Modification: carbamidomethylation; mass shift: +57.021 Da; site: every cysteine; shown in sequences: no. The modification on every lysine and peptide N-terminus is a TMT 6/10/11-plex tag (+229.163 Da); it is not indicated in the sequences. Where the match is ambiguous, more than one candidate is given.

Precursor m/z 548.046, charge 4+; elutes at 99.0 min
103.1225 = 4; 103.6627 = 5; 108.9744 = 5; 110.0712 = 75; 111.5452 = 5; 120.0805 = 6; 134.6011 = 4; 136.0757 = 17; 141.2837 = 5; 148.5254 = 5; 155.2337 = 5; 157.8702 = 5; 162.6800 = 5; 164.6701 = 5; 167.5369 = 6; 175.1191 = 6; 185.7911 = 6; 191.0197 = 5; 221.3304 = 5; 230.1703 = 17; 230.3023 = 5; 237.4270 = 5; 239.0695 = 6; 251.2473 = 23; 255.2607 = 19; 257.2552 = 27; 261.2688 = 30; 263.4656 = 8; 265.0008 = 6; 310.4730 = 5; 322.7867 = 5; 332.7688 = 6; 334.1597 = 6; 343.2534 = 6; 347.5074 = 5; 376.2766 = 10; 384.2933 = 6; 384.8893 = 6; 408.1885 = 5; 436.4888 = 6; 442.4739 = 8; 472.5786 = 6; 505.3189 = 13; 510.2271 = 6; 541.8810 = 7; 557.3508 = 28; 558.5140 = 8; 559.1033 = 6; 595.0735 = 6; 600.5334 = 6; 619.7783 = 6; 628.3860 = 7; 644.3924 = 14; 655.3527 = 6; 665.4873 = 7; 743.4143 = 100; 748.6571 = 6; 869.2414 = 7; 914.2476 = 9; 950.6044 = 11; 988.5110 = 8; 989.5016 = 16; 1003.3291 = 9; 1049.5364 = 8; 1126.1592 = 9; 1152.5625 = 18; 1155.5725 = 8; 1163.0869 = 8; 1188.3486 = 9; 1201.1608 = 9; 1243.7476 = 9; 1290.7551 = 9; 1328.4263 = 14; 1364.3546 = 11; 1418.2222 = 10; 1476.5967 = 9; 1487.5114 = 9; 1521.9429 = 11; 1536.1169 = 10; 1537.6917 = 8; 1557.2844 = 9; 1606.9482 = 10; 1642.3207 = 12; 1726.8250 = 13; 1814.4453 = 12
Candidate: LVDADHYAADEVREK (secure, 99%)
Modifications: only the fixed ones
Molecular formula: C90[13C]8H155N23[15N]2O31
Theoretical neutral mass: 2188.1530 Da
Matched intensity: 32%
Bond coverage: 7 of 14
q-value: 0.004
Protein match: Spectrin alpha (MGAL_10B045158, A0A8B6D810)
Location: 430-444
Protein's organism: Mytilus galloprovincialis
Neutral mass: 2188.155 Da
Residues whose order the peaks leave open: V2-D3, Y7-R13
Peak annotations: 110.0712 H immonium | 136.0757 Y immonium | 230.1703 tag ion | 343.2534 b1 | 376.2766 y1 | 505.3189 y2 | 557.3508 b3 | 628.3860 b4 | 644.3924 y3-NH3 | 655.3527 y9^2+ | 743.4143 b5

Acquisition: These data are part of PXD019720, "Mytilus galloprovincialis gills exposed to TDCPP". The sample was taken from Mytilus galloprovincialis. The sample: run type: fraction series; material: gills; mixed conditions: control, solvent control (acetone) and TDCPP 10 µg/L at 7 and 28 days; extract: high pH reversed-phase peptide fraction; fraction: fraction 2. Enzymatic digestion was performed using trypsin. The instrument was LTQ Orbitrap Elite.